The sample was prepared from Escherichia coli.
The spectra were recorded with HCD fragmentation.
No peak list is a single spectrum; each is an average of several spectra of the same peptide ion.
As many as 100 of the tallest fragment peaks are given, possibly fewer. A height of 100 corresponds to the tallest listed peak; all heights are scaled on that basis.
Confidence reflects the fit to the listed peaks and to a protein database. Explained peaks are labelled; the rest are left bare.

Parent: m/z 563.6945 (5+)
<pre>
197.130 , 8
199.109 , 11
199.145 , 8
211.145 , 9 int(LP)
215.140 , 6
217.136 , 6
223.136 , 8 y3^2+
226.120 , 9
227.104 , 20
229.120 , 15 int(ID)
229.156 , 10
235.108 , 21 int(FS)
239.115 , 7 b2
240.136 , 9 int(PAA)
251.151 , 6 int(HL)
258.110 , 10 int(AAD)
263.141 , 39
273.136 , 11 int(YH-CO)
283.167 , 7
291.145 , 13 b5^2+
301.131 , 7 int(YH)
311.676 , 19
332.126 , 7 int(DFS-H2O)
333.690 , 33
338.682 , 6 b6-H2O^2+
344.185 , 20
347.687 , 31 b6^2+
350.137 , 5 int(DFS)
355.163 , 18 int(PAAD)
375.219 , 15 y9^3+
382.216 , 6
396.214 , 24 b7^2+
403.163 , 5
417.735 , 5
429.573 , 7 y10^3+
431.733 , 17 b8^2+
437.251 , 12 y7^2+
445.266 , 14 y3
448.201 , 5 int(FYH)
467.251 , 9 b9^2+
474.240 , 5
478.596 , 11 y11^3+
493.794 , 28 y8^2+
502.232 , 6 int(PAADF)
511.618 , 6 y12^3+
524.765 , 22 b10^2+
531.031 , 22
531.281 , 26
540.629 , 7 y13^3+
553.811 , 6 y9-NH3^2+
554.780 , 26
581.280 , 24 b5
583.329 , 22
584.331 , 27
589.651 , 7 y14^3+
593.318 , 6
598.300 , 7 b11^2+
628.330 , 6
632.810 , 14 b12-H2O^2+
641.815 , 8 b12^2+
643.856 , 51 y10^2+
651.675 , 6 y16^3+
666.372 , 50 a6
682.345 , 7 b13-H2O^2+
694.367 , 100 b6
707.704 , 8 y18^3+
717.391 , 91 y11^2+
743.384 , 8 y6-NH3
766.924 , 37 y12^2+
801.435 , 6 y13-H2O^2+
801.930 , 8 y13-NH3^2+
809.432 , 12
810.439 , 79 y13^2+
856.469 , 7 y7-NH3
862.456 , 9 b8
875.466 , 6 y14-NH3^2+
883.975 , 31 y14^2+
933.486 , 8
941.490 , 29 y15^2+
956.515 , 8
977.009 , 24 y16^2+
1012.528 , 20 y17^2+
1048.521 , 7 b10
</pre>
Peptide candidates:
* THREGLPAADFSVFYHLISIDRNR (confident)
From protein: NADH-quinone oxidoreductase subunit C/D (nuoC, P33599) | Residues: 82-105 | Taxon: Escherichia coli | Residues whose order the peaks leave open: T1-H2, R3-G5, I18-D21, R22-R24